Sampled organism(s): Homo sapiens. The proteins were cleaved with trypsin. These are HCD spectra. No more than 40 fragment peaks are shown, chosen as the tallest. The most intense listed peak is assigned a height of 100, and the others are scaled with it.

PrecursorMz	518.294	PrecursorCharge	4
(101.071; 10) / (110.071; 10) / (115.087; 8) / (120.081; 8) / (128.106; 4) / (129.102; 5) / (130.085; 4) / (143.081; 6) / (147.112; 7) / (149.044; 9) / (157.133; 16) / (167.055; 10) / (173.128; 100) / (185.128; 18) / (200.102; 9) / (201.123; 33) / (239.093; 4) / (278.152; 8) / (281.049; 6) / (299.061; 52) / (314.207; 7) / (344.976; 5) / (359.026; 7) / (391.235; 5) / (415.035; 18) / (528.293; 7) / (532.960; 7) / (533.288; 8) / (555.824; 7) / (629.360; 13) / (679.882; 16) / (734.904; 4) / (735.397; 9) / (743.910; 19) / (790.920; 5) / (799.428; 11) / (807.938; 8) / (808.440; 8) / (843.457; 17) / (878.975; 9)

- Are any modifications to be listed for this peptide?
  No, nothing to report.

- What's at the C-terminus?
  Lysine, written K.

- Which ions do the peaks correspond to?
  Imm-Q = 101.071, Imm-H = 110.071, int(AA-CO) = 115.087, Imm-F = 120.081, y_1-H2O = 129.102, y_1-NH3 = 130.085, int(AA) = 143.081, y_1 = 147.112, int(LA-CO) = 157.133, a_2 = 173.128, int(LA) = 185.128, int(AQ) = 200.102, b_2 = 201.123, y_2 = 278.152, b_3 = 314.207, y_3 = 391.235, y_4 = 528.293, y_9²⁺ = 555.824, y_10²⁺ = 629.360, y_11²⁺ = 679.882, y_12-H2O²⁺ = 734.904, y_12-NH3²⁺ = 735.397, y_12²⁺ = 743.910, y_13-NH3²⁺ = 799.428, y_13²⁺ = 807.938, y_13²⁺ iso1 = 808.440, y_14²⁺ = 843.457, y_15²⁺ = 878.975

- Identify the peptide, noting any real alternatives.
  SLLAAQQTFVDRLVHLMK
Certainty: 99%

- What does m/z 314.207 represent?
  The peak at m/z 314.207 is b_3: the first 3 residues (SLL), charge 1+.

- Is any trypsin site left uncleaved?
  Yes; the enzyme missed 1, after R12.

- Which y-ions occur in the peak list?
  y1, y2, y3, y4, y9, y10, y11, y12, y13, y14 and y15.